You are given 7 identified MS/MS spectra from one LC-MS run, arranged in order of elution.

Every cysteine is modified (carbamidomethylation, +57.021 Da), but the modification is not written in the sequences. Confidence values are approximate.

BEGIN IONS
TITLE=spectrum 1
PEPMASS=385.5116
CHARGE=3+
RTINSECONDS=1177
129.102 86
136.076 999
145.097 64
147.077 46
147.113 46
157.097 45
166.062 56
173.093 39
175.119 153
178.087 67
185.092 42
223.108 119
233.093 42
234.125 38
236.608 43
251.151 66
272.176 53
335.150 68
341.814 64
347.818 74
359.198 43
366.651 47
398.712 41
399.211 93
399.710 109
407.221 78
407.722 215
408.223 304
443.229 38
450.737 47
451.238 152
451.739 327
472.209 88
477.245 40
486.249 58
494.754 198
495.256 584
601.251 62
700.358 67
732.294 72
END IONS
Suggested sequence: LHTAMEHCR (highly likely, 90%)
Backbone bonds with an ion: 7 of 8; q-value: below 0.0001
Peak identities: 175.119 is y1 | 472.209 is y3 | 347.818 is y8 3+ | 732.294 is y5 | 335.150 is y2 | 251.151 is b2 | 601.251 is y4 | 366.651 is y5 2+ | 236.608 is y3 2+

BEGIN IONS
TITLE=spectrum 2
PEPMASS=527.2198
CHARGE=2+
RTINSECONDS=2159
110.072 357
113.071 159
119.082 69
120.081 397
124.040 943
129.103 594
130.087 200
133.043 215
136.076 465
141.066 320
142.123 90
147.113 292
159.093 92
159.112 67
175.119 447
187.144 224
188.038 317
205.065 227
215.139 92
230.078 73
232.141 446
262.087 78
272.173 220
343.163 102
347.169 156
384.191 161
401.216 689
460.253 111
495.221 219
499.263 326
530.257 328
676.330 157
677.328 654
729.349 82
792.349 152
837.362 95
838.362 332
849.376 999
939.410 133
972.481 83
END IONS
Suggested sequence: GM(+15.99)GDFEPER (almost certain, 99%)
Backbone bonds with an ion: 6 of 8; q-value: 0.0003; From protein: Carbonyl reductase [NADPH] 1-like (A0A8R1WQH0); Location: 234-242
Peak identities: 849.376 is y7 | 401.216 is y3 | 677.328 is y5 | 175.119 is y1 | 120.081 is imm(F) | 530.257 is y4 | 141.066 is b2-CH4SO | 205.065 is b2 | 495.221 is parent-CH4SO 2+ | 384.191 is y3-NH3 | 792.349 is y6 | 262.087 is b3

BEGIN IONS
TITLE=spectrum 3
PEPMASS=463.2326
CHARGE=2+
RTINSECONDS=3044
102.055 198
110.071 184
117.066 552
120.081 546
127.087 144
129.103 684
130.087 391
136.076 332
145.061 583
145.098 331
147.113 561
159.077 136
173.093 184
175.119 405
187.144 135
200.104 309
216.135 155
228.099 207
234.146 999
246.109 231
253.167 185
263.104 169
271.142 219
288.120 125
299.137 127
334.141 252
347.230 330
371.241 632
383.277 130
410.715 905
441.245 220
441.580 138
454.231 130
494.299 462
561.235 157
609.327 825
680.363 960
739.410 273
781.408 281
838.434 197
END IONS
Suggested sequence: SGTADFLSK (highly likely, 90%)
Backbone bonds with an ion: 8 of 8; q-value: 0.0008; From protein: Endoplasmin-like protein (101743498, H9U396); Location: 176-184
Peak identities: 234.146 is y2 | 680.363 is y6 | 410.715 is y8-H2O 2+ | 609.327 is y5 | 129.103 is y1-H2O | 145.061 is b2 | 147.113 is y1 | 117.066 is a2 | 120.081 is imm(F) | 494.299 is y4 | 130.087 is y1-NH3 | 145.098 is int TA-CO | 347.230 is y3 | 781.408 is y7 | 334.141 is int ADF | 246.109 is b3 | 228.099 is b3-H2O | 838.434 is y8 | 173.093 is int TA | 263.104 is int DF | 561.235 is b6-H2O | 216.135 is y2-H2O | 159.077 is int GT | 454.231 is parent-H2O 2+ | 299.137 is b4-H2O | 288.120 is int TAD

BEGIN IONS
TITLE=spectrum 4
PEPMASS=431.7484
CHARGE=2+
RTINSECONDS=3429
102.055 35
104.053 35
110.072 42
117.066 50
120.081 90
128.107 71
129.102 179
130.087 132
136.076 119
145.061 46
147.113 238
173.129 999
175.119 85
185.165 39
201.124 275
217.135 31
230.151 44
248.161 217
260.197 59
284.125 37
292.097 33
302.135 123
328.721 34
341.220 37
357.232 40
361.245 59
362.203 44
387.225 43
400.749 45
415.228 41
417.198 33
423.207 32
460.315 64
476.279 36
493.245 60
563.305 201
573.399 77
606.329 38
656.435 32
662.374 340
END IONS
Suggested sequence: SLVSDITK (almost certain, 99%)
Backbone bonds with an ion: 6 of 7; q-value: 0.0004; From protein: sphinganine-1-phosphate aldolase (A0A8R2QXT7); Location: 518-525
Peak identities: 173.129 is a2 | 662.374 is y6 | 201.124 is b2 | 147.113 is y1 | 248.161 is y2 | 563.305 is y5 | 129.102 is y1-H2O | 130.087 is y1-NH3 | 302.135 is int VSD | 361.245 is y3 | 230.151 is y2-H2O | 387.225 is b4 | 284.125 is int VSD-H2O | 417.198 is int SDIT

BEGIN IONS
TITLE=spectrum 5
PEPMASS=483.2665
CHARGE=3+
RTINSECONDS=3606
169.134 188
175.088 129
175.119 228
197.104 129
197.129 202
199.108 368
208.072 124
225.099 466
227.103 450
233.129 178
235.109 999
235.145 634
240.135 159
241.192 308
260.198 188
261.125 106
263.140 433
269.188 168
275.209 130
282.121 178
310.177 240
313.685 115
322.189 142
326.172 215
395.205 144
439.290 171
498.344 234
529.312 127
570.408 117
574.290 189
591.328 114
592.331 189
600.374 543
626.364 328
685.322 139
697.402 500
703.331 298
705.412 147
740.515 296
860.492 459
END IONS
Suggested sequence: VYVPEPYPVEKK (highly likely, 90%)
Backbone bonds with an ion: 4 of 11; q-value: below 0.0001
Peak identities: 235.145 is a2 | 600.374 is y5 | 860.492 is y7 | 263.140 is b2 | 326.172 is int VPE | 275.209 is y2

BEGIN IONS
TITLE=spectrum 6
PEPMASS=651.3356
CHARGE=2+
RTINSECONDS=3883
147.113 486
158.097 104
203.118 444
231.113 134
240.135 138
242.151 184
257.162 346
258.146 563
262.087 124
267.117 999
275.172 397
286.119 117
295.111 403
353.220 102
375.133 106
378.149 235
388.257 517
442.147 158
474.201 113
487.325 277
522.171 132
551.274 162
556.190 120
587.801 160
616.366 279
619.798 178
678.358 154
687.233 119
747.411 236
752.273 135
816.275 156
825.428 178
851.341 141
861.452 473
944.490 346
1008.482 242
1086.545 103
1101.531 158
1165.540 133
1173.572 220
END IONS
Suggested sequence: KSNFFFTPGTR (highly likely, 90%)
Backbone bonds with an ion: 4 of 10; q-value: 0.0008
Peak identities: 1008.482 is b9-H2O | 1173.572 is y10 | 825.428 is y7 | 678.358 is y6 | 1086.545 is y9
Likely interfering peptide: M(+15.99)FM(+15.99)NMEVLQK [z=2] - 147.113 is y1 | 275.172 is y2 | 295.111 is b2 | 388.257 is y3 | 442.147 is b3 | 487.325 is y4 | 556.190 is b4 | 616.366 is y5 | 687.233 is b5 | 747.411 is y6 | 816.275 is b6 | 861.452 is y7

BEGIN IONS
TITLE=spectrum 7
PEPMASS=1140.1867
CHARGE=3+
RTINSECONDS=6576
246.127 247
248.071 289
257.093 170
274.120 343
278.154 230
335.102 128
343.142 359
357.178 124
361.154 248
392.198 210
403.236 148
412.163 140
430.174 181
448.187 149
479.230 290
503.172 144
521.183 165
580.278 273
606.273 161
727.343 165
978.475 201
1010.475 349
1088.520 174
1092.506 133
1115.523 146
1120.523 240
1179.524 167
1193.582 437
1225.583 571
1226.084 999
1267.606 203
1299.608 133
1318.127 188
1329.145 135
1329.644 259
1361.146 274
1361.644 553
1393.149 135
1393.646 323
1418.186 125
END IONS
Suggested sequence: WSSCISTM(+15.99)PLGYPFDRPIDM(+15.99)ASFFTSNMK (highly likely, 90%)
Backbone bonds with an ion: 13 of 28; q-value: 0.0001
Peak identities: 1226.084 is y21 2+ 13C | 1225.583 is y21 2+ | 1361.644 is y24-CH4SO 2+ 13C | 1193.582 is y21-CH4SO 2+ | 343.142 is b3-H2O | 1010.475 is y17 2+ | 274.120 is b2 | 1393.646 is y24 2+ 13C | 479.230 is y4 | 248.071 is int SC | 1361.146 is y24-CH4SO 2+ | 580.278 is y5 | 361.154 is b3 | 246.127 is a2 | 1120.523 is b19 2+ | 278.154 is y2 | 392.198 is y3 | 978.475 is y17-CH4SO 2+ | 1179.524 is b10 | 521.183 is b4 | 727.343 is y6 | 448.187 is int SSCI | 1115.523 is y10-CH4SO | 503.172 is b4-H2O | 1393.149 is y24 2+ | 335.102 is int SSC

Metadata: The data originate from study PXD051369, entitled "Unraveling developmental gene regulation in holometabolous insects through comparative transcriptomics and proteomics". Sample species: Bombyx mori. Developmental time course of the silkworm Bombyx mori covering egg, larval, pupal and adult stages, profiled by paired proteomics and 3' RNA-seq from the same whole-animal samples. Five pooled replicates per timepoint were measured by label-free single-shot proteomics to characterise stage-specific protein dynamics and compare them with transcripts and with Drosophila melanogaster. Conditions of this sample: material: whole animal; time: pupa, day 3 post-pupation; stage: pupa. Digestion was done with trypsin. Acquired on Orbitrap Exploris 480 with HCD.